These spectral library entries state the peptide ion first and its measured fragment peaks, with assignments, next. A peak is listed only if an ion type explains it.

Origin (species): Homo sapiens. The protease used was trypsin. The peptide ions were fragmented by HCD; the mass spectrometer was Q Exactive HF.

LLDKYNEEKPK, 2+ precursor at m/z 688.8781
129.102   100.00 y1-H2O;
130.087   6.37 y1-NH3;
136.076   6.74 imm Y;
147.113   10.47 y1;
199.181   32.25 a2;
226.155   30.25 y2-H2O;
227.175   12.76 b2;
244.165   72.90 y2;
342.202   8.86 b3;
372.261   7.32 y3;
501.302   10.34 y4;
615.348   6.65 b5-H2O;
744.388   10.48 y6;
907.450   27.59 y7;
1005.487   8.04 b8;
1133.575   8.23 b9;
1150.570   21.75 y9
Assignment confidence: very high

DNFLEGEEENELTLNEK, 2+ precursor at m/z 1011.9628
120.081   24.61 imm F;
147.113   7.00 y1;
230.078   100.00 b2;
261.161   7.37 FL internal;
349.150   8.76 a3;
373.174   9.24 y3-NH3;
377.146   68.12 b3;
390.199   23.91 y3;
490.231   8.84 b4;
503.281   17.42 y4;
604.328   21.07 y5;
717.417   10.31 y6;
960.502   8.34 y8;
1089.539   13.90 y9;
1218.585   11.27 y10;
1386.649   7.90 y12-H2O;
1404.650   39.04 y12;
1533.691   20.81 y13
Assignment confidence: very high

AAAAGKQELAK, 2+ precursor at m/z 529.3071
129.102   100.00 y1-H2O;
130.086   27.29 y1-NH3;
143.082   63.67 b2;
147.113   29.49 y1;
186.124   18.64 a3;
200.140   7.43 y2-H2O;
201.124   4.56 y2-NH3;
214.119   35.57 b3;
218.150   15.19 y2;
257.161   7.12 a4;
285.156   4.52 b4;
328.199   4.38 AAGK internal;
331.234   5.51 y3;
458.267   5.28 y9^2;
460.278   4.86 y4;
570.324   4.43 y5-H2O;
588.335   10.96 y5;
727.377   6.90 b8;
773.451   27.37 y7;
840.459   4.37 b9;
844.490   19.74 y8;
915.523   14.72 y9
Assignment confidence: very high